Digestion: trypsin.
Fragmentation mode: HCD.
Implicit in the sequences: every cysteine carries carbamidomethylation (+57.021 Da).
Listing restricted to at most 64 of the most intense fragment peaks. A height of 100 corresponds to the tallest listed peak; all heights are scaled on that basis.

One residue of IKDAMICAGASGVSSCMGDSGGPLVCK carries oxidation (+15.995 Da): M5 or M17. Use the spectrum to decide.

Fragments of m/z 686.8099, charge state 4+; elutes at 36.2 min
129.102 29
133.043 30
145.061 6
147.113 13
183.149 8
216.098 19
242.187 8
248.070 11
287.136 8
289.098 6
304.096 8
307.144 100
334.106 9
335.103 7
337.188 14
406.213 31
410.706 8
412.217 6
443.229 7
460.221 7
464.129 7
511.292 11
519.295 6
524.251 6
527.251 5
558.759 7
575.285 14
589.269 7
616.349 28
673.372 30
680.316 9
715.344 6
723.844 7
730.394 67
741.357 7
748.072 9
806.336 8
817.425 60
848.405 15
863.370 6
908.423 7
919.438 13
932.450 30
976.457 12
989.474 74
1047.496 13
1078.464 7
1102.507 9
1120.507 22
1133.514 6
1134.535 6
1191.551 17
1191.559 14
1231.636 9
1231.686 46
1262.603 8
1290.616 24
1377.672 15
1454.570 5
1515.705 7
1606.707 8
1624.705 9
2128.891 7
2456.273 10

The position is M5, as in IKDAM[Oxidation]ICAGASGVSSCMGDSGGPLVCK. The evidence from y11 at 1120.507, b12 at 1191.551 and b13 at 1290.616 fits M5 and not M17.

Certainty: confident
Assigned peaks:
| m/z | ion |
|---|---|
| 147.113 | y1 |
| 307.144 | y2 |
| 406.213 | y3 |
| 519.295 | y4 |
| 616.349 | y5 |
| 673.372 | y6 |
| 337.188 | y6++ |
| 730.394 | y7 |
| 817.425 | y8 |
| 932.450 | y9 |
| 989.474 | y10 |
| 1120.507 | y11 |
| 242.187 | b2 |
| 575.285 | b5 |
| 848.405 | b7 |
| 919.438 | b8 |
| 460.221 | b8++ |
| 976.457 | b9 |
| 1047.496 | b10 |
| 524.251 | b10++ |
| 1134.535 | b11 |
| 1191.551 | b12 |
| 1290.616 | b13 |
| 1624.705 | b16 |
| 2128.891 | b22 |
| 129.102 | y1-H2O |
| 1102.507 | y11-H2O |
| 558.759 | b11-H2O++ |
| 680.316 | b14-H2O++ |
| 723.844 | b15-H2O++ |
| 1606.707 | b16-H2O |
| 145.061 | internal-SG |
| 216.098 | internal-GAS |
| 248.070 | internal-SC |
| 287.136 | internal-AGAS |
| 289.098 | internal-CAG |
| 304.096 | internal-MGD |
| 334.106 | internal-DAM[Oxidation] |
| 335.103 | internal-SSC |
| 464.129 | internal-CMGD |
| 133.043 | Imm-C(cam) |